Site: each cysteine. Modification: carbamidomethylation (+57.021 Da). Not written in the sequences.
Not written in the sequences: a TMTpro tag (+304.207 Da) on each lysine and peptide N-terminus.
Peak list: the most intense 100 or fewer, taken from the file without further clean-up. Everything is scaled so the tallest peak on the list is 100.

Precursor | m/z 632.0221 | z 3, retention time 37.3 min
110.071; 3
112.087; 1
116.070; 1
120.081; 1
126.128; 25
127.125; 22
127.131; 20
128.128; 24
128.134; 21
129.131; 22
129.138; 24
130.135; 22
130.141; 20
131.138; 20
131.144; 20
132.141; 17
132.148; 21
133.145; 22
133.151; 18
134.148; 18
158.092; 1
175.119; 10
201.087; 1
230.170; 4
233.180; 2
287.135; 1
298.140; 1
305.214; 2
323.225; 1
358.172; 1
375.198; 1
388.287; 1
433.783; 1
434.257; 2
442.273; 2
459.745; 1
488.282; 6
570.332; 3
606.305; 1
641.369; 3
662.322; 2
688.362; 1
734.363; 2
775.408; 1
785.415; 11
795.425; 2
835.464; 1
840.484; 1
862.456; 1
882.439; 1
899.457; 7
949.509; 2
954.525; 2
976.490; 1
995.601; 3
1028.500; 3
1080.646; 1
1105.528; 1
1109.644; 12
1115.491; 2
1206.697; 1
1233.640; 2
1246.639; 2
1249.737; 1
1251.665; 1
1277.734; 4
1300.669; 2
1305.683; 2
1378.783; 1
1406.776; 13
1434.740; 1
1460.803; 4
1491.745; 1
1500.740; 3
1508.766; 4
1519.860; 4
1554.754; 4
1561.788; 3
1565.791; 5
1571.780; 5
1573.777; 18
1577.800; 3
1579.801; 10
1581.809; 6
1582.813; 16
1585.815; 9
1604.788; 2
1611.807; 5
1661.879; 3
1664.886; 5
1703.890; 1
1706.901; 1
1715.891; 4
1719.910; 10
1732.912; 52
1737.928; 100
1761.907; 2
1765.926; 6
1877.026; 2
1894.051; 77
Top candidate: EKENPAELAER
Confidence in the match: very strong
Elemental formula: C69[13C]14H138N18[15N]4O27
Theoretical neutral mass: 1893.0453 Da
Backbone bonds with an ion: 9 of 10
Protein's organism: Rattus norvegicus
Order taken from the database: A9-E10
Peak labels: imm. R-NH3 = 112.087; reporter = 126.128; reporter = 127.125; reporter = 127.131; reporter = 128.128; reporter = 128.134; reporter = 129.131; reporter = 129.138; reporter = 130.135; reporter = 130.141; reporter = 131.138; reporter = 131.144; reporter = 132.141; reporter = 132.148; reporter = 133.145; reporter = 133.151; reporter = 134.148; y1-NH3 = 158.092; y1 = 175.119; y2-NH3 = 287.135; intact tag = 305.214; y3-NH3 = 358.172; y3 = 375.198; b2^2+ = 433.783; b1 = 434.257; y4 = 488.282; y6 = 688.362; y7 = 785.415; y8-NH3 = 882.439; y8 = 899.457; b3 = 995.601; y9 = 1028.500; b4 = 1109.644; b5 = 1206.697; a6 = 1249.737; b6 = 1277.734; a7 = 1378.783; b7 = 1406.776; y10 = 1460.803; b8 = 1519.860; p = 1894.051

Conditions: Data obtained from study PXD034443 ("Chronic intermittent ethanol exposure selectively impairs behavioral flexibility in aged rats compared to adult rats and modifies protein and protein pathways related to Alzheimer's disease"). Origin (species): Rattus norvegicus. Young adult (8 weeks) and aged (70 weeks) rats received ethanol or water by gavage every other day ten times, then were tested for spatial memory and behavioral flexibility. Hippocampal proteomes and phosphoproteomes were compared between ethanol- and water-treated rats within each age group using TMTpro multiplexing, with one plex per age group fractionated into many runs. Sample details: material: hippocampus; time: young adult (8 weeks old at start); tmt mix: ethanol gavage and water gavage rats; fraction: 16. Proteins were digested with trypsin. Spectra were acquired on Q Exactive HF.